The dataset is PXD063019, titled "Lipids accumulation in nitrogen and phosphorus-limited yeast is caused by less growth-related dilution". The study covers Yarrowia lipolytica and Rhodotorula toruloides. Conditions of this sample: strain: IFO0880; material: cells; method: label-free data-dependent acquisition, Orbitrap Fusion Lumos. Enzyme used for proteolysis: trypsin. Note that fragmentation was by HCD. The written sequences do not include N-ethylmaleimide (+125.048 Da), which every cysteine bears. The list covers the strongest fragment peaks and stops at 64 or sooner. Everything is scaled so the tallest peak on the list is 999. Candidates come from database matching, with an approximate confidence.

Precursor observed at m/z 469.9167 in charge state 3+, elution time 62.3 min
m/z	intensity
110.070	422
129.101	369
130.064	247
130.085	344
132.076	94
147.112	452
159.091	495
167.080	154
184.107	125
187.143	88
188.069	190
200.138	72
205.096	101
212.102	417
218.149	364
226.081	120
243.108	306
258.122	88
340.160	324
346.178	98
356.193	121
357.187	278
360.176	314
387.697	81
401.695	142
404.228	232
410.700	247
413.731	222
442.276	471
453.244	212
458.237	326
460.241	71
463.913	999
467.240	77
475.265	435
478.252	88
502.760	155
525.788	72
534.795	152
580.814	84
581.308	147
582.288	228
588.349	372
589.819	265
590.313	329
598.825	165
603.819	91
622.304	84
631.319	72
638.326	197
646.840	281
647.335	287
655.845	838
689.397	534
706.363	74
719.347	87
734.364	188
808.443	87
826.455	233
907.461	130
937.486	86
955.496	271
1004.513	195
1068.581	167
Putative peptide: PNQIEHTIAWAK
Confidence in the match: high
Mass error: -1.7 ppm | Neutral mass: 1406.728 Da | Cleavage: one end was not made by the enzyme
Ions assigned: 110.070 [imm(H)], 129.101 [y1-H2O], 130.085 [y1-NH3], 147.112 [y1], 159.091 [imm(W)], 184.107 [a2], 200.138 [y2-H2O], 212.102 [b2], 218.149 [y2], 243.108 [int NQ], 258.122 [int AW], 340.160 [b3], 356.193 [int NQI], 360.176 [b6++], 401.695 [b7-H2O++], 404.228 [y3], 410.700 [b7++], 413.731 [y7++], 453.244 [b4], 458.237 [y4-NH3], 463.913 [precursor-H2O+++], 467.240 [b8++], 475.265 [y4], 478.252 [y8++], 502.760 [b9++], 525.788 [y9-H2O++], 534.795 [y9++], 582.288 [b5], 588.349 [y5], 589.819 [y10-H2O++], 590.313 [y10-NH3++], 598.825 [y10++], 631.319 [b11++], 646.840 [y11-H2O++], 647.335 [y11-NH3++], 655.845 [y11++], 689.397 [y6], 719.347 [b6], 808.443 [y7-H2O], 826.455 [y7], 937.486 [y8-H2O], 955.496 [y8], 1004.513 [b9], 1068.581 [y9]